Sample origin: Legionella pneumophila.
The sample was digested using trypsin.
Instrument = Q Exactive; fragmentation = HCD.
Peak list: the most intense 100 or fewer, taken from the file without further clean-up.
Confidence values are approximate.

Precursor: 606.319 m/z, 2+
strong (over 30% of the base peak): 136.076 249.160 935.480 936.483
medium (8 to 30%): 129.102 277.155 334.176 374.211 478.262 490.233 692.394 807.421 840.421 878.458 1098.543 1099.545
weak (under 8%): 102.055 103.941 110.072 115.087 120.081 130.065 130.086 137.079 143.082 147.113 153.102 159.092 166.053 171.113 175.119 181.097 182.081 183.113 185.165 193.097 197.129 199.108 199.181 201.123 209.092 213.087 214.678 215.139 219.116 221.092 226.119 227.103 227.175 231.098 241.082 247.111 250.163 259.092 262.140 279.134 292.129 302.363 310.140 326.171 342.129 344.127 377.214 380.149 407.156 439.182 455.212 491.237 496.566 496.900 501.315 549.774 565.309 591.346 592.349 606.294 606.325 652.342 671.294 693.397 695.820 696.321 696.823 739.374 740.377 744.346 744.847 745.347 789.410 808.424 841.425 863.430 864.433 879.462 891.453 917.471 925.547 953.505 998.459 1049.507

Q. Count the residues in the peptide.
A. The peptide is 11 residues long.

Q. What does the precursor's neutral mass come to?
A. From (m/z − 1.00728) × 2 we get 1210.623 Da.

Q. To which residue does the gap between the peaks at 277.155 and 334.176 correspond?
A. Here the gap is 57.021, a match for glycine (G) with its residue mass of 57.021.

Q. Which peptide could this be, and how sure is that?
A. IYGADTLTTTR (0.99)

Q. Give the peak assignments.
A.
175.119 → y1
377.214 → y3
478.262 → y4
591.346 → y5
692.394 → y6
807.421 → y7
878.458 → y8
935.480 → y9
1098.543 → y10
549.774 → y10^2
277.155 → b2
334.176 → b3
789.410 → y7-18
917.471 → y9-18
249.160 → a2
193.097 → internal-YG-28
197.129 → internal-TL-18
215.139 → internal-TL
221.092 → internal-YG
292.129 → internal-YGA
407.156 → internal-YGAD
136.076 → Imm-Y
137.079 → Imm-Y isotope
250.163 → a2 isotope
592.349 → y5 isotope
693.397 → y6 isotope
808.424 → y7 isotope
879.462 → y8 isotope
936.483 → y9 isotope
1099.545 → y10 isotope

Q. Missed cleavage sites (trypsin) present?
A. None present.

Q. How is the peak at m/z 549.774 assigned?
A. The signal at m/z 549.774 is annotated y10^2: the last 10 residues (YGADTLTTTR), charge 2+.